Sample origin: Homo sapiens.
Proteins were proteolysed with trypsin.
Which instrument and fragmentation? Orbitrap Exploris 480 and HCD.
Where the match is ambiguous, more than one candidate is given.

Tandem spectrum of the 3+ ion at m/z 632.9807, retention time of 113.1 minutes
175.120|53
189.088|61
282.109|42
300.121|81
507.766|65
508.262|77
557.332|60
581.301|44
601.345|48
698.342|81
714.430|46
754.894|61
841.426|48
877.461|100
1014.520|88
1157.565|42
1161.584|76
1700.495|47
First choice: DTTALSFFHM(+31.99)LNGAALR - good, 90%
Modified residues: dioxidation on M10
Molecular formula: C83H129N23O26S
Calculated monoisotopic mass: 1895.9200 Da
Precursor error: +0.2 ppm
Matched intensity: 72%
Backbone bonds with an ion: 8 of 16
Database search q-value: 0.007
From protein: Leucine-rich PPR motif-containing protein, mitochondrial (LRPPRC, P42704)
Protein's organism: Homo sapiens
Stretches of unproven order: D1-A4, S6-F7, N12-L16
Matched peaks: 877.461 -> y8+, 1014.520 -> y9+, 698.342 -> y12++, 300.121 -> b3-H2O+, 1161.584 -> y10+, 507.766 -> y9++, 189.088 -> a2+, 754.894 -> y13++, 175.120 -> y1+, 601.345 -> y6+, 714.430 -> y7+, 581.301 -> y10++